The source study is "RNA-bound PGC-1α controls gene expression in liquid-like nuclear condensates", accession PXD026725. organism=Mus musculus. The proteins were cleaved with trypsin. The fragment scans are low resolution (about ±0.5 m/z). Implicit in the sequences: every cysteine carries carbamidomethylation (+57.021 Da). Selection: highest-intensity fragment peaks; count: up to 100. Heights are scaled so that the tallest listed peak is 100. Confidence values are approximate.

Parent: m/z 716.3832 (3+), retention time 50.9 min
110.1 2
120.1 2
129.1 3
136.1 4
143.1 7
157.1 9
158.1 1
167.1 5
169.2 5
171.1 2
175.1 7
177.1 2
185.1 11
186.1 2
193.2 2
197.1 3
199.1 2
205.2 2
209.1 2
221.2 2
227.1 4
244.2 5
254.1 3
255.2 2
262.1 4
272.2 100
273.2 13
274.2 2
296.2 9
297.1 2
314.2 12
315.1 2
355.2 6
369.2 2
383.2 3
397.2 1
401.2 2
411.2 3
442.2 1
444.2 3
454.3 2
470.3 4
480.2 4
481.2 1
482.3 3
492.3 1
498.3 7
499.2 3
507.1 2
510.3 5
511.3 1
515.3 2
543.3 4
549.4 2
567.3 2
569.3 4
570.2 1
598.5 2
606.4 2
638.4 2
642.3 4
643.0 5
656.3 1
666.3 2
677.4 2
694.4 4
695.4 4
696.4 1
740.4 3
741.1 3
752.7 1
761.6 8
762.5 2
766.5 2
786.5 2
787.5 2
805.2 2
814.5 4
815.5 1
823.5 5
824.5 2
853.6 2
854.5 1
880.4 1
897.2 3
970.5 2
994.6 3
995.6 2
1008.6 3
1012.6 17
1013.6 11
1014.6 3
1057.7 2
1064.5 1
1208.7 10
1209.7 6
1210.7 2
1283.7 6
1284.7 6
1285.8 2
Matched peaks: 272.2 y2; 185.1 y3-H2O 2+; 157.1 y1-H2O; 143.1 a2; 175.1 y1; 498.3 y4-NH3; 1283.7 y12; 355.2 b4; 1284.7 y12 isotope; 642.3 y12 2+; 814.5 y7; 897.2 y17 2+; 740.4 y14 2+; 254.1 y2-H2O; 499.2 y4-NH3 isotope; 171.1 b2; 815.5 y7 isotope
Proposed sequence: AVPSPSEPVPESGVVSIKDPR, probability 0.98
Calculated mass: 2146.1270 Da | Error: +0.4 ppm | Explained intensity: 41% | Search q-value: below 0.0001 | From protein: Microtubule-associated protein (Map4, A0A0G2JFH2) | Neutral mass: 2146.128 Da